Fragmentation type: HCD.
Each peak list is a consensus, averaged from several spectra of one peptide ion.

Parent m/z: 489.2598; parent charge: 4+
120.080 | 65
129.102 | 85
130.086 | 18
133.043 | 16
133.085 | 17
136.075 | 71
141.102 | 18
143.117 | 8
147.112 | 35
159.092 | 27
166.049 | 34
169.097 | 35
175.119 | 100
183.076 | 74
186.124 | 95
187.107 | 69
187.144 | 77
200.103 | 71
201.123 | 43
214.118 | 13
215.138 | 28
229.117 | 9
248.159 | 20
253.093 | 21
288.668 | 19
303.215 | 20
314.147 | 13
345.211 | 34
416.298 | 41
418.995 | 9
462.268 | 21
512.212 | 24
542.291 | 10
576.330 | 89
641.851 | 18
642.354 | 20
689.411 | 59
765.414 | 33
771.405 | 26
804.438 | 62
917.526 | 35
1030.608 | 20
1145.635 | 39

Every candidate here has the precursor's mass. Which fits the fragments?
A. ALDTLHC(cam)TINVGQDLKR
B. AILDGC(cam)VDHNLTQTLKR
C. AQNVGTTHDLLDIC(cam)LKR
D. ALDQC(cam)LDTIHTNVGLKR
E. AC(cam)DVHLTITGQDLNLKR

Choose C, AQNVGTTHDLLDIC(cam)LKR.

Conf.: 0.99
Fragment matches: immonium C(cam) 133.043, y1 175.119, b2-17 183.076, internal NV-28 186.124, b2 200.103, internal DL-28 201.123, internal NV 214.118, internal DL 229.117, internal HD 253.093, y4^2 288.668, y2 303.215, b3 314.147, y5^2 345.211, y3 416.298, y4 576.330, y10^2 641.851, y10^2 isotope 642.354, y5 689.411, y13^2 771.405, y6 804.438, y7 917.526, y8 1030.608, y9 1145.635